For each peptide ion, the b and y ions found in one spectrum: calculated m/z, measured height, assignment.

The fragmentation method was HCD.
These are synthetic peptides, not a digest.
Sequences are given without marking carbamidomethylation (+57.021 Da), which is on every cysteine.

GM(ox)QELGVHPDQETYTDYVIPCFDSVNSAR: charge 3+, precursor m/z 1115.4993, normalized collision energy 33
175.119 57 y1
205.064 8 b2
333.123 17 b3
333.188 9 y3
447.231 22 y4
462.165 21 b4
546.299 14 y5
575.249 8 b5
633.331 100 y6
731.339 8 b7
748.358 37 y7
851.872 11 b15^2
868.398 29 b8
895.427 71 y8
909.386 11 b16^2
1208.536 11 b11
1337.579 14 b12

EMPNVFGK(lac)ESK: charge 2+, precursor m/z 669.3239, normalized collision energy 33
147.113 24 y1
234.145 20 y2
261.090 8 b2
363.187 11 y3
384.200 3 y6^2
472.186 2 b4
539.282 63 y9^2
563.304 11 y4
620.325 69 y5
767.393 100 y6
866.462 52 y7
980.505 43 y8
1077.557 69 y9

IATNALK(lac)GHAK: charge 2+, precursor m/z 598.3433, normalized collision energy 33
147.113 17 y1
185.128 93 b2
218.150 23 y2
286.176 15 b3
355.209 15 y3
412.230 70 y4
471.256 23 b5
506.283 44 y9^2
541.801 16 y10^2
612.346 90 y5
725.430 95 y6
796.468 100 y7
910.510 86 y8
1011.558 97 y9
1082.595 44 y10

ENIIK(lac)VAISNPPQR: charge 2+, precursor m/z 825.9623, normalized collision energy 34
175.119 29 y1
244.093 64 b2
303.178 5 y2
357.177 51 b3
400.230 6 y3
470.261 12 b4
497.283 68 y4
611.326 18 y5
670.377 9 b5
698.358 42 y6
769.445 5 b6
811.442 39 y7
840.483 5 b7
882.479 100 y8
981.548 86 y9
1181.664 69 y10
1294.748 26 y11